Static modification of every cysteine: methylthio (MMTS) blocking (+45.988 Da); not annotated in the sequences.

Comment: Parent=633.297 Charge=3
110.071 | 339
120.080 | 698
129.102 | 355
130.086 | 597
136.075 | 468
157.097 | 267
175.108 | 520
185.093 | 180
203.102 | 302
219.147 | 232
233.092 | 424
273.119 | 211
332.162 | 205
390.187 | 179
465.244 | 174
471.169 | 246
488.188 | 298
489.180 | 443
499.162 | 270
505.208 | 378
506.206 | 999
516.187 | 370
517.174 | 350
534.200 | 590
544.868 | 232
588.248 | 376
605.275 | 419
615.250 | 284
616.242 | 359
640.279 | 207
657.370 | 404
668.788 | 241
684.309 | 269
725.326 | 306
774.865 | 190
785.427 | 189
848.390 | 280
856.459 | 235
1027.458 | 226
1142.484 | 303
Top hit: TTFVLGHDTNQNYMTR, 99%
Mods: none; Formula: C81H124N24O27S; Calculated monoisotopic mass: 1896.8788 Da; Measured neutral mass: 1896.869 Da
What each peak is: 684.309 [y(5)]; 1027.458 [y(8)]; 1142.484 [y(9)]; 640.279 [y(10)++]; 668.788 [y(11)++]; 725.326 [y(12)++]; 774.865 [y(13)++]; 848.390 [y(14)++]; 203.102 [b(2)]; 390.187 [y(3)-NH3]; 185.093 [b(2)-H2O]; 332.162 [b(3)-H2O]; 175.108 [a(2)]; 110.071 [imm(H)]; 120.080 [imm(F)]; 136.075 [imm(Y)]

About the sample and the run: Digestion enzyme: trypsin. Mass spectrometer: Orbitrap Exploris 480. Fragmentation method: HCD.